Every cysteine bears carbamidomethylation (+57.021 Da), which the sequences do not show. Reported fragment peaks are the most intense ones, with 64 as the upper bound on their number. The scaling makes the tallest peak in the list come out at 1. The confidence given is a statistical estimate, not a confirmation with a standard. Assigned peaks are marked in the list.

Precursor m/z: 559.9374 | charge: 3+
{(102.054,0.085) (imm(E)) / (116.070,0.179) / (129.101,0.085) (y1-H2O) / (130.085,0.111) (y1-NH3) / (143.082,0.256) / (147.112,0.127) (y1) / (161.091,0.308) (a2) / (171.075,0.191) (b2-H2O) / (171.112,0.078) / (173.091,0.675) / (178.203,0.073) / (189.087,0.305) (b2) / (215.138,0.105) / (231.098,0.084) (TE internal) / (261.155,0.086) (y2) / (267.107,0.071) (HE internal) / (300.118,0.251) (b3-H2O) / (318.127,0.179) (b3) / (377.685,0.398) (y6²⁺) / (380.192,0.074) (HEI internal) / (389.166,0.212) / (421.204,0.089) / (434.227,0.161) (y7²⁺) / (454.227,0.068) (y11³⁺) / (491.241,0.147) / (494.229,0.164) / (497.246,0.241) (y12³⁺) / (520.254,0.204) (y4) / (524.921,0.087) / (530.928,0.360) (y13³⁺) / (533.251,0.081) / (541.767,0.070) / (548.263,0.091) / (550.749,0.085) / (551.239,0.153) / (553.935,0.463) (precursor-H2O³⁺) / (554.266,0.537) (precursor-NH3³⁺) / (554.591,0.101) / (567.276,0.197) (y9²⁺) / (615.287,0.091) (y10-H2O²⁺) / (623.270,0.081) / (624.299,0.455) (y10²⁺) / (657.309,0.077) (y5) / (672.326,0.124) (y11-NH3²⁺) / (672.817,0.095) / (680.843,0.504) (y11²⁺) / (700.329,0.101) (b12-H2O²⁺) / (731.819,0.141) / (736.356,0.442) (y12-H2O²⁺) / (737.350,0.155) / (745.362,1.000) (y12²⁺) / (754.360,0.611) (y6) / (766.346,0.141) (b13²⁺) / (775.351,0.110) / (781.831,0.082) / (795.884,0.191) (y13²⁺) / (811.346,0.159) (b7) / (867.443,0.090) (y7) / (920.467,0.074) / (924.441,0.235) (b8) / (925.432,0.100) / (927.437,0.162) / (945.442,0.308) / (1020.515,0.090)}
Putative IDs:
* STEINHEIPHCVNK, probability 0.99
Molecular formula: C70H112N22O24S
Calculated mass: 1676.7941 Da
Precursor error: -2.2 ppm
Intensity explained: 69%
Bonds covered: 11 of 13
Neutral mass: 1676.790 Da
Stretches of unproven order: H6-E7, C11-V12

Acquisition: Fragmentation method: HCD. No biological sample was used; the peptides were synthesised.